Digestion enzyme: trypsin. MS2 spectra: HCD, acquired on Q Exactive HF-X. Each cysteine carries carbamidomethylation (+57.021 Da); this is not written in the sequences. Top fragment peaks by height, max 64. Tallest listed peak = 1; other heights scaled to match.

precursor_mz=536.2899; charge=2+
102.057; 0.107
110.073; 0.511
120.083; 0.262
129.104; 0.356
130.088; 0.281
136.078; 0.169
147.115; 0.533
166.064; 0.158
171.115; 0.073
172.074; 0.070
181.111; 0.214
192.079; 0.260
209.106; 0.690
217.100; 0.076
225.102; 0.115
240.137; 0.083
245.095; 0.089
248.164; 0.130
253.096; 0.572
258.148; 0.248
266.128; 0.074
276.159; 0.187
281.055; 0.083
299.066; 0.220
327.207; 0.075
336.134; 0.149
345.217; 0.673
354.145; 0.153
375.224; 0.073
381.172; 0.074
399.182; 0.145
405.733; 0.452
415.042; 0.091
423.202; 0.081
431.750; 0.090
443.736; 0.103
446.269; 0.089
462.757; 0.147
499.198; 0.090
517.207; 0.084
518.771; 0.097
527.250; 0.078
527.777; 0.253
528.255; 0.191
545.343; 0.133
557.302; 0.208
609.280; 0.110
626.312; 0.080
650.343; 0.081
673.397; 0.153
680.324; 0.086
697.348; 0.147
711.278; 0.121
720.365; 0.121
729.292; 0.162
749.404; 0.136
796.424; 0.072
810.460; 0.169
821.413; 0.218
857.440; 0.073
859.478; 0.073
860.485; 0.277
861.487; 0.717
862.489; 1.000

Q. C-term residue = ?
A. Lysine (K).

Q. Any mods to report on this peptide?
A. Nope.

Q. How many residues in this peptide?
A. 9 amino acid residues.

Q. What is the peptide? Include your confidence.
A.
1) FNHQVAVEK, 0.99

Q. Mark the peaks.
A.
* 147.115 = y1
* 276.159 = y2
* 375.224 = y3
* 446.269 = y4
* 545.343 = y5
* 673.397 = y6
* 810.460 = y7
* 405.733 = y7(2+)
* 462.757 = y8(2+)
* 399.182 = b3
* 527.250 = b4
* 626.312 = b5
* 697.348 = b6
* 796.424 = b7
* 129.104 = y1-18
* 130.088 = y1-17
* 258.148 = y2-18
* 245.095 = b2-17
* 381.172 = b3-18
* 609.280 = b5-17
* 680.324 = b6-17
* 527.777 = precursor-17(2+)
* 102.057 = E immonium
* 110.073 = H immonium
* 120.083 = F immonium
Probable second peptide in the scan: DHTYPDPTK (2+, m/z 537.26): y2 248.164, b2 253.096, y3 345.217, b3 354.145, b4 517.207, y5 557.302, y6 720.365, b6 729.292, y7 821.413